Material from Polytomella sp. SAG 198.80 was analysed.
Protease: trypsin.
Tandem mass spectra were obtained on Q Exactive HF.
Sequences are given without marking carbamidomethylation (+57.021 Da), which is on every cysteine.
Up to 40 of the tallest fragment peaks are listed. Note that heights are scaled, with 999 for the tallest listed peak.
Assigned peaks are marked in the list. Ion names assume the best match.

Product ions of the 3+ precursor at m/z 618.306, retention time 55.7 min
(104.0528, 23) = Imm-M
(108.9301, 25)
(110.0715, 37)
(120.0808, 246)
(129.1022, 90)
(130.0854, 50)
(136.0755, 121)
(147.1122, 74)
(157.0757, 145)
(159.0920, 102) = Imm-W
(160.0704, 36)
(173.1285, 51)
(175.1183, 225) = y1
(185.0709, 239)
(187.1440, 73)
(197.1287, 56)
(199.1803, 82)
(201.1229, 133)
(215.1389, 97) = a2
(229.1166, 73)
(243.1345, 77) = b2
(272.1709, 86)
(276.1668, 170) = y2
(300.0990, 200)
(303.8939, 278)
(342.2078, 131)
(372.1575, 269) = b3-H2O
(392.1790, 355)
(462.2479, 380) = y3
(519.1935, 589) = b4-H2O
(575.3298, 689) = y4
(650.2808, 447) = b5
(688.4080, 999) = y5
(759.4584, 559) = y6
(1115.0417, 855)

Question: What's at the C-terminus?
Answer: R, arginine.

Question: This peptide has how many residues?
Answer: It has 15 residues.

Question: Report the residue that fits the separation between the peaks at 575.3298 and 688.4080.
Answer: The gap equals 113.0782 and corresponds to leucine or isoleucine (L/I), which has a residue mass of 113.0841.

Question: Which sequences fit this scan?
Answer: ELM(ox)M(ox)LPTDMALLWTR
Est. probability: 0.98

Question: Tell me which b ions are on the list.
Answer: b2 and b5.

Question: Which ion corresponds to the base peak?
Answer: The signal at m/z 688.4080 corresponds to y5, namely the last 5 residues (LLWTR), charge 1+.

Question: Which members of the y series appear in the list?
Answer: y1, y2, y3, y4, y5 and y6.